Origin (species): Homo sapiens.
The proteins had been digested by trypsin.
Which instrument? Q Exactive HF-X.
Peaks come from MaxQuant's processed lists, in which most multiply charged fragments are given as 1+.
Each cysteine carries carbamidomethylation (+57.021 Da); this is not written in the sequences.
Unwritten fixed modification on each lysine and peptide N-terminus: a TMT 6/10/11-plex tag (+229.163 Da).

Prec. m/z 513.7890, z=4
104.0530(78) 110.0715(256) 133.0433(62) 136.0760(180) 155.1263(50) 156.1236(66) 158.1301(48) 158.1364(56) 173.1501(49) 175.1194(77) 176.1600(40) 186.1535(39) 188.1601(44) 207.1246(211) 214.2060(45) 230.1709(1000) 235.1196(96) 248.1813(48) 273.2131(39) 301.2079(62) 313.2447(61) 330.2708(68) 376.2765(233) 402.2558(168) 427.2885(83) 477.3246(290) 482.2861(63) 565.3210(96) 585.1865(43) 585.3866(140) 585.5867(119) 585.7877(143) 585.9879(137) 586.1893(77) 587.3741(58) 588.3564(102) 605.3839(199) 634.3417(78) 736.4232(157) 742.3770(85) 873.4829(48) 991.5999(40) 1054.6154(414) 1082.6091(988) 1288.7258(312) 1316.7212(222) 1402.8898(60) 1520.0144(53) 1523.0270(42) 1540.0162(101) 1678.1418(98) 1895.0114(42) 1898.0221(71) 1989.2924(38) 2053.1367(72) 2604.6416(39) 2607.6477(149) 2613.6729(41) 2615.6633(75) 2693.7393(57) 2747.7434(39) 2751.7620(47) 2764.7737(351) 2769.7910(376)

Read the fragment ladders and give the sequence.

The precursor, m/z 513.7890 with charge state 4+, has neutral mass 2051.127 Da.

y ladder, starting at 19.018 for water plus a proton, read from the C-terminus:
y1 376.2765: +357.2587 = K(+229.16)
y2 477.3246: +101.0481 = T
y3 605.3839: +128.0593 = Q
y4 736.4232: +131.0393 = M
y5 873.4829: +137.0597 = H
The last y ion falls 1178.65 short of MH+, which corresponds to a gap, not read here

b ions, from the N-terminus, starting at a proton (1.007):
b1 301.2079: +300.2006 = A with the terminal +229.16
b2 402.2558: +101.0479 = T
b3 565.3210: +163.0652 = Y
b5 1082.6091: +517.2881 = a gap that may be C(+57.02) + K(+229.16) (this step gives no order)
b7 1316.7212: +234.1121 = a gap that may be A + Y, or F + S, or H + P (this step gives no order)

b 1082.6091 plus y 873.4829 differs from the neutral mass plus two protons by 97.05 = P

Result: ATY[gap 517.2881]PHMQTK, incomplete where a mass is shown.

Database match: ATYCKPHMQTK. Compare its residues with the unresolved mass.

- C[Carbamidomethyl]K[TMT6plex]: calculated 517.289, observed 517.2881
The whole peptide comes to 2051.126 Da, against 2051.127 measured.

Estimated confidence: confident, 99%
Peak labels: 104.0530 [M immonium]; 110.0715 [H immonium]; 133.0433 [C(cam) immonium]; 136.0760 [Y immonium]; 230.1709 [tag ion]; 273.2131 [a(1)]; 301.2079 [b(1)]; 376.2765 [y(1)]; 402.2558 [b(2)]; 477.3246 [y(2)]; 565.3210 [b(3)]; 587.3741 [y(3)-18]; 588.3564 [y(3)-17]; 605.3839 [y(3)]; 736.4232 [y(4)]; 873.4829 [y(5)]; 1054.6154 [a(5)]; 1082.6091 [b(5)]; 1288.7258 [a(7)]; 1316.7212 [b(7)]